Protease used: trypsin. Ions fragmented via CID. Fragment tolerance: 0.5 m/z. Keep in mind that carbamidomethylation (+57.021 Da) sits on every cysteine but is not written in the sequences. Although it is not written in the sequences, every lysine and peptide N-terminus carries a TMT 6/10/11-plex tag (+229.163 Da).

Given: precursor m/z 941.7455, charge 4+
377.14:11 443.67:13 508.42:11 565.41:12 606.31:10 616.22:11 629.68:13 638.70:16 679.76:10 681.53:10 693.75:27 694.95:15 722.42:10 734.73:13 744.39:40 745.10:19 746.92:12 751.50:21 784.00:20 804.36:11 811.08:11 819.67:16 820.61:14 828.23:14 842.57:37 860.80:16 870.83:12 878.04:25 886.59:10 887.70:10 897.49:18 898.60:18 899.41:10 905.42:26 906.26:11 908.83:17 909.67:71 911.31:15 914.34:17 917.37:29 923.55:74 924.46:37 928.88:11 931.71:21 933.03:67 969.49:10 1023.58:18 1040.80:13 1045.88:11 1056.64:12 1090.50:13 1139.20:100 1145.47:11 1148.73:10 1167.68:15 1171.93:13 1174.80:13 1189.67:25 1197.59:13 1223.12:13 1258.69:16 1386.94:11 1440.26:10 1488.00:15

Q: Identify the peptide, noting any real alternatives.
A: AKEVENEQTPVSEPEEEKGSQPGPPVER
Conf.: 0.99

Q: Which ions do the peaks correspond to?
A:
508.42	b5++
565.41	b6++
744.39	b9++
751.50	y7
842.57	b11++
886.59	b4
917.37	y23+++
933.03	y15++
1023.58	y10
1090.50	y18++
1139.20	y19++
1189.67	y20++
1197.59	b27+++
1258.69	b7
1386.94	b8
1488.00	b9